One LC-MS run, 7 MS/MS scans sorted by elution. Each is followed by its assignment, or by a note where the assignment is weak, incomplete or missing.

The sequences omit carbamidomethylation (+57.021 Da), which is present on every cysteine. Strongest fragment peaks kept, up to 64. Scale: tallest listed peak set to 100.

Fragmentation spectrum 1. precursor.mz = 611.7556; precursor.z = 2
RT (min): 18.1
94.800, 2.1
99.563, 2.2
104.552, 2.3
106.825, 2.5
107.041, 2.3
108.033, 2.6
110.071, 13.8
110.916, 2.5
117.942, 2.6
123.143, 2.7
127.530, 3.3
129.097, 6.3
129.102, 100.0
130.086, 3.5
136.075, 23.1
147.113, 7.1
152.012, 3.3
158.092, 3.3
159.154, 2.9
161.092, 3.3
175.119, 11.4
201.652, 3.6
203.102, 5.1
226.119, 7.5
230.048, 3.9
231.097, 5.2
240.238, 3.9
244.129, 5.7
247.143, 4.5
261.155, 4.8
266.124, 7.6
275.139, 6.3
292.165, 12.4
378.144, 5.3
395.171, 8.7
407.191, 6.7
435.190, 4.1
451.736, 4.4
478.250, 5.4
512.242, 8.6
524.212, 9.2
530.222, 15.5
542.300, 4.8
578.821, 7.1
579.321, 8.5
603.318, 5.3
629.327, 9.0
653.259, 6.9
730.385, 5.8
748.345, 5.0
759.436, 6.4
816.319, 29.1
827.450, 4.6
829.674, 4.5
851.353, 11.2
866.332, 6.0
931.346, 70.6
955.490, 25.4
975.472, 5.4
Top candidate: YKDYEEGM[Dioxidation]R (good, 85%)
Precursor error: -0.5 ppm
Ion assignments:
ion	m/z
y1	175.119
y3	395.171
y4	524.212
y5	653.259
y6	816.319
y7	931.346
y8^2	530.222
b2	292.165
b3	407.191
y1-NH3	158.092
y3-NH3	378.144
b2-NH3	275.139
imm(Y)	136.075

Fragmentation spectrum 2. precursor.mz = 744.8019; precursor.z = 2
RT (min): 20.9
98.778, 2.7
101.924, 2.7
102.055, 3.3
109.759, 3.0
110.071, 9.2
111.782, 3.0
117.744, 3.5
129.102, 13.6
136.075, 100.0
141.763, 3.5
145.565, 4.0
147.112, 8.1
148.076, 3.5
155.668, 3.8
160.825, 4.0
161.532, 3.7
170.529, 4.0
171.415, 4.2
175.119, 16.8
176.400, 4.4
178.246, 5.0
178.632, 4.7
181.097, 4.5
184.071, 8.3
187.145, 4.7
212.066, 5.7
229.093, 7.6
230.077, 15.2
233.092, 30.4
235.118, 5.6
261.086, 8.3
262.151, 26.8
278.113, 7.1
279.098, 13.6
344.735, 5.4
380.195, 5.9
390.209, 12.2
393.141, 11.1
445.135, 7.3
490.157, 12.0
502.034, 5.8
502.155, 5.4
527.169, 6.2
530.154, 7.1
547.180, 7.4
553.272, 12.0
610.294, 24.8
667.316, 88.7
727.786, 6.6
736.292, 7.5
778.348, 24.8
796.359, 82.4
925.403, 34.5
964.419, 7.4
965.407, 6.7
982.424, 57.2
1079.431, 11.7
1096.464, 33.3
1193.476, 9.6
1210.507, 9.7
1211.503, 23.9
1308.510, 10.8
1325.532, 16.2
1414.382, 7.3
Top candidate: YN[Deamidated]NNGEEGGYQSR (fair, 80%) or YNN[Deamidated]NGEEGGYQSR (speculative, 15%)
Ion assignments (first sequence):
ion	m/z
y1	175.119
y2	262.151
y3	390.209
y4	553.272
y5	610.294
y6	667.316
y7	796.359
y8	925.403
y9	982.424
y10	1096.464
y11	1210.507
y12	1325.532
b2	279.098
b3	393.141
y7-H2O	778.348
y9-H2O	964.419
y10-NH3	1079.431
y11-NH3	1193.476
y12-NH3	1308.510
b2-H2O	261.086
b4-NH3	490.157
b5-NH3	547.180
parent-NH3^2	736.292
int. NN	229.093
int. N[Deamidated]N	230.077
int. GGY	278.113
imm(E)	102.055
imm(Y)	136.075

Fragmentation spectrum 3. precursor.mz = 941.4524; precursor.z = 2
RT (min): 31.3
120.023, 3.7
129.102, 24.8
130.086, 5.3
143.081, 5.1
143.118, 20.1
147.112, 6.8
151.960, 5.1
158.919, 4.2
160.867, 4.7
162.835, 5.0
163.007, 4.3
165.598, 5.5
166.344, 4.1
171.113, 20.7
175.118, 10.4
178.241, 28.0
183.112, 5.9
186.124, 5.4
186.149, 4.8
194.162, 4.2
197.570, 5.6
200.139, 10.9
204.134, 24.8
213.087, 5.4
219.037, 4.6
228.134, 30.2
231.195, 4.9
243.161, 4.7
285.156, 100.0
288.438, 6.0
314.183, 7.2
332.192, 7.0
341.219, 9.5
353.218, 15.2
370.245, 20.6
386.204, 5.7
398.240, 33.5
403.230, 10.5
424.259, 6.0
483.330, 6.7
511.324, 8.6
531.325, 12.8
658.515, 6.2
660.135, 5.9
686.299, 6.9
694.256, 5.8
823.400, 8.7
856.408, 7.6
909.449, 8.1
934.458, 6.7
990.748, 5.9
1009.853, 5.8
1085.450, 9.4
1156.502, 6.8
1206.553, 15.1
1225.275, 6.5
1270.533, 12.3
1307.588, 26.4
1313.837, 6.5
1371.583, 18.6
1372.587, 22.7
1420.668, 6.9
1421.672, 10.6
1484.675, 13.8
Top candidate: GINLLTNAM[Oxidation]DEM[Dioxidation]KAQGK (good, 85%)
Precursor error: -3.7 ppm
Ion assignments:
ion	m/z
y1	147.112
y2	204.134
y3	332.192
y4	403.230
y5	531.325
y7	823.400
y9	1085.450
y10	1156.502
y11	1270.533
y12	1371.583
y12^2	686.299
y13	1484.675
y15^2	856.408
b2	171.113
b3	285.156
b4	398.240
b5	511.324
y1-H2O	129.102
y1-NH3	130.086
y2-H2O	186.124
y3-H2O	314.183
y4-NH3	386.204
y12-CH4SO	1307.588
y13-CH4SO	1420.668
a2	143.118
a4	370.245
a5	483.330
int. KA	200.139
int. IN	228.134
int. INL	341.219
y12 isotope	1372.587
y13-CH4SO isotope	1421.672

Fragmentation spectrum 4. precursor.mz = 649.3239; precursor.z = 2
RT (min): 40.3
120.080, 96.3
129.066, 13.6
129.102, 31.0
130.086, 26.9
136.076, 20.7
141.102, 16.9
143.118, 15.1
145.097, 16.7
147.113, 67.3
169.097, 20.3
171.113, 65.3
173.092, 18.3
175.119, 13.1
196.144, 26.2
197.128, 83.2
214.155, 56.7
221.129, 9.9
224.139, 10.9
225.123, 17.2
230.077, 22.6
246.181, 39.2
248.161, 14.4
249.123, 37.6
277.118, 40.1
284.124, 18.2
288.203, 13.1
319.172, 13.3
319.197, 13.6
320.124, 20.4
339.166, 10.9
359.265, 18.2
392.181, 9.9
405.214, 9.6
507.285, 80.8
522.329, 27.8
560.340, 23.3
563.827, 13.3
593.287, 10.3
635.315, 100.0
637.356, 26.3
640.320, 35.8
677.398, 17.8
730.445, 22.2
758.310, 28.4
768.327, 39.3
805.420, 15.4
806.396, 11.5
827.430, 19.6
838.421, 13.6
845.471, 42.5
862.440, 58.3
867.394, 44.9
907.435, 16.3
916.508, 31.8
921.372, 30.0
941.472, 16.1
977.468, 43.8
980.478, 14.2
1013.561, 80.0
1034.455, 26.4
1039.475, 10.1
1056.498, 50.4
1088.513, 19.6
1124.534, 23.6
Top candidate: QIDNW[Trp->Kynurenin]DYLVK (good, 90%)
Precursor error: -1.4 ppm
Ion assignments:
ion	m/z
y1	147.113
y2	246.181
y3	359.265
y4	522.329
y5	637.356
y6	827.430
y7	941.472
y8	1056.498
y1-H2O	129.102
y1-NH3	130.086
y6-H2O^2	405.214
y8-NH3	1039.475
b2-H2O	224.139
b2-NH3	225.123
b3-H2O	339.166
b6-H2O	758.310
b7-H2O	921.372
b8-H2O	1034.455
a2	214.155
parent-H2O^2	640.320
int. DYL	392.181
imm(Y)	136.076

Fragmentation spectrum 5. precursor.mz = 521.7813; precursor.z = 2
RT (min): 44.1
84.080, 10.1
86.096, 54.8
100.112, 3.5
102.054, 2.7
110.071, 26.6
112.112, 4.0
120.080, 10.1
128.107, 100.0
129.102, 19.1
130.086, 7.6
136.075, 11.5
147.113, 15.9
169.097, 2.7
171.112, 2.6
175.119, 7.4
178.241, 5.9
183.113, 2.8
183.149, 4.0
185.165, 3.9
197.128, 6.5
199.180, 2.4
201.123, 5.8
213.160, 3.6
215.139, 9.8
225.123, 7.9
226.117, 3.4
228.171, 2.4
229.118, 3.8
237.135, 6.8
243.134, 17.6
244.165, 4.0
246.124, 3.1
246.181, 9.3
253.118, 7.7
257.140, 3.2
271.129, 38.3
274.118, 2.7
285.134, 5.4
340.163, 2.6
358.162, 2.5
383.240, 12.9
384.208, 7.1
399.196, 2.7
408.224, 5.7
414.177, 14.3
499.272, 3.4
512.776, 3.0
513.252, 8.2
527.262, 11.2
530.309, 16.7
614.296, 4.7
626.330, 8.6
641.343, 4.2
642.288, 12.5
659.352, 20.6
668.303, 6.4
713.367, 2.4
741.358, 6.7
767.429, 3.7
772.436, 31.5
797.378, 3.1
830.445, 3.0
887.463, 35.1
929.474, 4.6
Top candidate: [Acetyl]-IDIEFHVK (good, 85%)
Precursor error: -1.4 ppm
Ion assignments:
ion	m/z
y1	147.113
y2	246.181
y3	383.240
y4	530.309
y5	659.352
y6	772.436
y7	887.463
b2	271.129
b4	513.252
b6	797.378
b6^2	399.196
y1-H2O	129.102
y1-NH3	130.086
y2-H2O	228.171
y5-H2O	641.343
b2-H2O	253.118
a1	128.107
a2	243.134
parent-H2O^2	512.776
int. DI-CO	201.123
int. DI	229.118
int. HV	237.135
int. FH-CO	257.140
int. FH	285.134
int. DIE	358.162
int. EFH	414.177
int. IEFH	527.262
imm(K-NH3)	84.080
imm(L/I)	86.096
imm(E)	102.054
imm(H)	110.071
imm(F)	120.080

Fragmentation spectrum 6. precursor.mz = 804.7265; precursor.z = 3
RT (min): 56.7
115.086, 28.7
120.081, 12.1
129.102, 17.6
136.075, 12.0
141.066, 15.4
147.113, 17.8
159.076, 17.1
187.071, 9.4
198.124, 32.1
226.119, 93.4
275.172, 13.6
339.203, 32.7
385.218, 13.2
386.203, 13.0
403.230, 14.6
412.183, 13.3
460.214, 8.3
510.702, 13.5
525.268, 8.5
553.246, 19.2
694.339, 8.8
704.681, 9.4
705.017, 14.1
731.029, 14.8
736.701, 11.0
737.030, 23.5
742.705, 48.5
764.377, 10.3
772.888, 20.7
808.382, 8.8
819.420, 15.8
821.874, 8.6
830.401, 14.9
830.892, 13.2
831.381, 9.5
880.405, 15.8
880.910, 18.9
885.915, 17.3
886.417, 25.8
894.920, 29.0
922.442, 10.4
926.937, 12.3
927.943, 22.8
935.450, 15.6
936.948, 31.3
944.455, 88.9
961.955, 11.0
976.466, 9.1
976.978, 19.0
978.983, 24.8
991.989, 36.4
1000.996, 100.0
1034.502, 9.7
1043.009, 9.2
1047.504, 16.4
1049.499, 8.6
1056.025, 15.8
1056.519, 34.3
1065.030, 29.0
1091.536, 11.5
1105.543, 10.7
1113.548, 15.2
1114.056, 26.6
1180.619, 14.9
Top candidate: ADPQLVEDNLVFTLESTVQQK + a potassium ion in place of a proton (+37.956 Da) (site open) (good, 90%)
Ion assignments:
ion	m/z
y1	147.113
y2	275.172
y3	403.230
y7	819.420
y10	1180.619
y14^2	830.401
y15^2	894.920
y16^2	944.455
y17^2	1000.996
y18^2	1065.030
y19^2	1113.548
y19^3	742.705
b2	187.071
b4	412.183
b5	525.268
y1-H2O	129.102
y3-H2O	385.218
y3-NH3	386.203
y15-H2O^2	885.915
y15-NH3^2	886.417
y16-H2O^2	935.450
y17-H2O^2	991.989
y18-H2O^2	1056.025
y18-NH3^2	1056.519
a2	159.076
int. PQ-CO	198.124
int. PQ	226.119
int. PQL	339.203
imm(F)	120.081
y19^2 isotope	1114.056

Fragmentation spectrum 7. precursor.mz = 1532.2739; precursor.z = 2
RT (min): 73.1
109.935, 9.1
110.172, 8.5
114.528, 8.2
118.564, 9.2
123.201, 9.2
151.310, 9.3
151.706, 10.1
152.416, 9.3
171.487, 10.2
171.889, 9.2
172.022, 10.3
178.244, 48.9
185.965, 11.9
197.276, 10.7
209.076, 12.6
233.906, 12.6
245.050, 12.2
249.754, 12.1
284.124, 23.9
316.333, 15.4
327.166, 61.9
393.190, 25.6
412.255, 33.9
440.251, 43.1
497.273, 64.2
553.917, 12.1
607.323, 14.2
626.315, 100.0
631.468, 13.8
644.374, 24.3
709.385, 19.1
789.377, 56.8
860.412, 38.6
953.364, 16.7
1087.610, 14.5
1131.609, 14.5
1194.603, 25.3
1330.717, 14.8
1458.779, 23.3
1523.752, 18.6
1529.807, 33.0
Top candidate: [Delta:H(2)C(2)]-VSGGLGEYATPADILAQSLAACALTTIAM[Oxidation]R (tentative, 40%)
Ion assignments:
ion	m/z
y3	393.190
y5	607.323
y11	1194.603
b4	327.166
b5	440.251
b6	497.273
b7	626.315
b8	789.377
b9	860.412
y6-CH4SO	644.374
y13-CH4SO	1330.717
y14-CH4SO	1458.779
y15-CH4SO	1529.807
a5	412.255
parent-NH3^2	1523.752
int. PAD	284.124

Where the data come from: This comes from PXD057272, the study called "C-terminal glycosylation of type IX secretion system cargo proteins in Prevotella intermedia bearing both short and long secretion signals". Organism(s): Prevotella intermedia ATCC 25611 = DSM 20706. The study characterises C-terminal glycosylation and signal cleavage of type IX secretion system cargo proteins in Prevotella intermedia, which carry short or long C-terminal signal domains. Membrane and outer membrane vesicle fractions were partially deglycosylated, separated by SDS-PAGE into gel segments and analysed by LC-MS/MS; culture fluid proteins below 10 kDa were analysed to locate cleavage sites. Anaerobic culture 24 h; membrane, vesicle and culture fluid fractions; partial TFMS deglycosylation; SDS-PAGE into 12 gel segments, in-gel trypsin digestion; nanoLC-MS/MS on Orbitrap Fusion Lumos with FAIMS (-25/-45 V), HCD and targeted CID. Sample conditions: strain: ATCC 25611; medium: brain-heart infusion and tryptic soy broth with hemin, vitamin K and cysteine; time: 24 h growth. Enzyme used for proteolysis: trypsin. Run on Orbitrap Fusion Lumos.